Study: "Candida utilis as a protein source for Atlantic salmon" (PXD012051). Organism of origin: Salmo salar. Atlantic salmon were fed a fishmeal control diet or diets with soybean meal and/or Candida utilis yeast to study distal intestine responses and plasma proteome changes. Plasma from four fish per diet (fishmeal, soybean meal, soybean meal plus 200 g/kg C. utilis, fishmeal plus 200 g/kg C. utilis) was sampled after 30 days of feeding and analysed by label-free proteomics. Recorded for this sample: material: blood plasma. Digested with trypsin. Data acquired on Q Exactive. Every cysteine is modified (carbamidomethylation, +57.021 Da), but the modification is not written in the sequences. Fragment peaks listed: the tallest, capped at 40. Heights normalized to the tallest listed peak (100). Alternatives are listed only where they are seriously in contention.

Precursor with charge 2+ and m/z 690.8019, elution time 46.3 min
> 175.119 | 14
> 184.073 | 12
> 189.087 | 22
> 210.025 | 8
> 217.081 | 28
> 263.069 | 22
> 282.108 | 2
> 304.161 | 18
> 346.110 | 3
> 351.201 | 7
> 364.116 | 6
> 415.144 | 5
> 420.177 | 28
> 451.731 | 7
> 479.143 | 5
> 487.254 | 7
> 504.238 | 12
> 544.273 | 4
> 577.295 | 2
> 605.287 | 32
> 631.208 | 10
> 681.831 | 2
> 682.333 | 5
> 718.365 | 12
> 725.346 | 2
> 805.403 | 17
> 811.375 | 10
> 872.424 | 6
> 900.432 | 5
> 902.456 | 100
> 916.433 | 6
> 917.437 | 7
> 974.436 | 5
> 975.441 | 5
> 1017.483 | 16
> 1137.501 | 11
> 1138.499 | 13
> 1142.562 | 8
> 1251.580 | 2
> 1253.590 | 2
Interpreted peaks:
902.46  y8
605.29  y5
217.08  b2
263.07  internal-M(+15.99)D
189.09  a2
304.16  y2
805.40  y7
1017.48  y9
175.12  y1
718.37  y6
504.24  y4
451.73  y8^2
364.12  b3
479.14  b4
415.14  b4-64
Peptide call: SEM(+15.99)DPSITAEER
Match confidence: very high
PTMs: oxidation on M3
Molecular formula: C54H89N15O25S
Precursor mass error: +1.3 ppm
Matched intensity: 64%
Species: Salmo salar
Precursor neutral mass: 1379.589 Da
Residues whose order the peaks leave open: S1-E2, A9-E10